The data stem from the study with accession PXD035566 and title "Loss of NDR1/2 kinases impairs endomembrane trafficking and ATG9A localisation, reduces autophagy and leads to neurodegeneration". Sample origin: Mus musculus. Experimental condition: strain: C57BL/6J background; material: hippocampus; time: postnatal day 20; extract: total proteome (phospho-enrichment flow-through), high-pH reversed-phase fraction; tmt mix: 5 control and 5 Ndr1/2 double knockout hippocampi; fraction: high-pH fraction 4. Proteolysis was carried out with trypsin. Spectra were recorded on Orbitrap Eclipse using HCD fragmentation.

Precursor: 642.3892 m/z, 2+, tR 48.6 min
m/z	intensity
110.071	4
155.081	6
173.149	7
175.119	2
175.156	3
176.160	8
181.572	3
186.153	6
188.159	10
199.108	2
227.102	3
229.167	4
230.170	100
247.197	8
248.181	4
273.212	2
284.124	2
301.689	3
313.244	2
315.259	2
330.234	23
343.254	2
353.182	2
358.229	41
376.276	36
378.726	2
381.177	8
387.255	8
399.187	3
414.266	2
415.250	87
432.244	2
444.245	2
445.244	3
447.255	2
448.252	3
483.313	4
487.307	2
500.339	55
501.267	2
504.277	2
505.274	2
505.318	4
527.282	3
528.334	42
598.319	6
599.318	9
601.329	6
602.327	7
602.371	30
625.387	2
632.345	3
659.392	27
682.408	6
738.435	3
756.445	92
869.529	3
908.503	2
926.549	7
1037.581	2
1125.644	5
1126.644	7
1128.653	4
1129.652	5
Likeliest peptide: [TMT6plex]-QGLPGPEK[TMT6plex] (prob. 0.99)
Theoretical neutral mass: 1282.7651 Da
Error: -1.0 ppm
Bond coverage: 7 of 7
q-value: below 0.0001
From protein: SH3 and multiple ankyrin repeat domains protein 3 (Shank3, Q4ACU6)
Location: 760-767
Organism: Mus musculus
Peaks accounted for:
PG internal 155.081
PE-CO internal 199.108
PE internal 227.102
tag ion 230.170
GPE internal 284.124
a1 330.234
b1 358.229
y1 376.276
y5^2+ 378.726
PGPE internal 381.177
a2 387.255
b2 415.250
y2-H2O 487.307
a3 500.339
y2 505.318
b3 528.334
y3 602.371
b4 625.387
y4 659.392
b5 682.408
y5-H2O 738.435
y5 756.445
y6 869.529
b7 908.503
y7 926.549